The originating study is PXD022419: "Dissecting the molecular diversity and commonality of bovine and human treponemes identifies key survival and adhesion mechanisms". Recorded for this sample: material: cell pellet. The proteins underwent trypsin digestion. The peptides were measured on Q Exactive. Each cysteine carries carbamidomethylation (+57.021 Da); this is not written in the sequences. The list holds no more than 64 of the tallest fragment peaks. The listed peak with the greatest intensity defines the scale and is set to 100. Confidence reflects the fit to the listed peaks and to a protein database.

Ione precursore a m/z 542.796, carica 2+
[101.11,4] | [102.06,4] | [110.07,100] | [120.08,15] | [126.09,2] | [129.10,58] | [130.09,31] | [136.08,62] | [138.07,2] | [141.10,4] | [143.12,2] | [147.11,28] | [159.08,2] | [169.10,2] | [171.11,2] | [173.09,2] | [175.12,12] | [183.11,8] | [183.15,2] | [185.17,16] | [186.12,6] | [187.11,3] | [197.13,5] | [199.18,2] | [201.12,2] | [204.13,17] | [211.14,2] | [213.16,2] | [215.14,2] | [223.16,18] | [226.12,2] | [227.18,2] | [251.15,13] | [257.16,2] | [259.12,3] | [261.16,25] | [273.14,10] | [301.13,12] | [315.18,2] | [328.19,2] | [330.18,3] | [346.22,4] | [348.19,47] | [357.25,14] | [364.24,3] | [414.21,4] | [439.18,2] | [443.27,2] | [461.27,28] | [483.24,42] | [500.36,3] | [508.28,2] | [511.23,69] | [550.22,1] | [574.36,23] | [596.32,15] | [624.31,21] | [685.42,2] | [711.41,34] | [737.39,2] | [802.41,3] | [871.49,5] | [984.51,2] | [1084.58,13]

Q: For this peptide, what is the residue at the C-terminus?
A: K = lysine.

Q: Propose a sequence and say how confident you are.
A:
* [-17.0265]-QVYHIISGGK | 0.99

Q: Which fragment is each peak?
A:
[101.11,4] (immonium K) | [102.06,4] (?) | [110.07,100] (immonium H) | [120.08,15] (?) | [126.09,2] (?) | [129.10,58] (y1-H2O) | [130.09,31] (y1-NH3) | [136.08,62] (immonium Y) | [138.07,2] (?) | [141.10,4] (?) | [143.12,2] (?) | [147.11,28] (y1) | [159.08,2] (?) | [169.10,2] (?) | [171.11,2] (?) | [173.09,2] (?) | [175.12,12] (?) | [183.11,8] (a2) | [183.15,2] (?) | [185.17,16] (?) | [186.12,6] (y2-H2O) | [187.11,3] (y2-NH3) | [197.13,5] (?) | [199.18,2] (int(II-CO)) | [201.12,2] (int(IS)) | [204.13,17] (y2) | [211.14,2] (?) | [213.16,2] (?) | [215.14,2] (?) | [223.16,18] (int(HI-CO)) | [226.12,2] (?) | [227.18,2] (int(II)) | [251.15,13] (int(HI)) | [257.16,2] (?) | [259.12,3] (?) | [261.16,25] (y3) | [273.14,10] (int(YH-CO)) | [301.13,12] (int(YH)) | [315.18,2] (?) | [328.19,2] (?) | [330.18,3] (y4-H2O) | [346.22,4] (?) | [348.19,47] (y4) | [357.25,14] (?) | [364.24,3] (int(HII)) | [414.21,4] (int(YHI)) | [439.18,2] (?) | [443.27,2] (y5-H2O) | [461.27,28] (y5) | [483.24,42] (a4) | [500.36,3] (?) | [508.28,2] (?) | [511.23,69] (b4) | [550.22,1] (?) | [574.36,23] (y6) | [596.32,15] (a5) | [624.31,21] (b5) | [685.42,2] (?) | [711.41,34] (y7) | [737.39,2] (b6) | [802.41,3] (?) | [871.49,5] (?) | [984.51,2] (?) | [1084.58,13] (parent)
Apparently also in the isolation window: LVDAGLGTPLK (2+, m/z 542.33): 213.16 [b2]; 328.19 [b3]; 357.25 [y3]; 685.42 [y7]; 871.49 [y9]